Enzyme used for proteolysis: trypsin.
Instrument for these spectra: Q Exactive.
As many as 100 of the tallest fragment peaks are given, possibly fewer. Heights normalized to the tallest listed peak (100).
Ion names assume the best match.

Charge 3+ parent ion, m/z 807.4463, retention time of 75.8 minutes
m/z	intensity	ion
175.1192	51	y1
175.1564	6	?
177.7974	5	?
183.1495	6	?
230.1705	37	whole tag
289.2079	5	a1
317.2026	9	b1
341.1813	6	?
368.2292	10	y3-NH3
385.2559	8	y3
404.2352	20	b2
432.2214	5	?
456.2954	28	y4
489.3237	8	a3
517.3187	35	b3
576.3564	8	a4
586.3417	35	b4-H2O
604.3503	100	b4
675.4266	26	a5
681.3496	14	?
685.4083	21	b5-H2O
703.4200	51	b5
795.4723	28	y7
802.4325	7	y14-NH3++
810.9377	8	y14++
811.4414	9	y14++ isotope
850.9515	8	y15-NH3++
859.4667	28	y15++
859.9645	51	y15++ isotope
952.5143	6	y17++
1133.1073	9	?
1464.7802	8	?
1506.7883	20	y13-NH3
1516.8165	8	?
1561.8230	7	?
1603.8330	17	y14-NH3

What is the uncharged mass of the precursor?
2419.317 Da, calculated as (m/z − 1.00728) × 3.

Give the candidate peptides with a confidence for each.
(+229.16)-SSLSVPPPAC(+57.02)MLRPLEAPLR
Match probability: 99%

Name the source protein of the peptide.
Alanine--glyoxylate aminotransferase (agxtb, Q6PHK4), residues 34 to 53.

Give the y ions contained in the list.
y1, y3, y4, y7, y14, y15 and y17.

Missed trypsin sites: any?
No missed sites.

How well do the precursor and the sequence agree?
Error in ppm: -4.6 (calculated m/z 807.4500).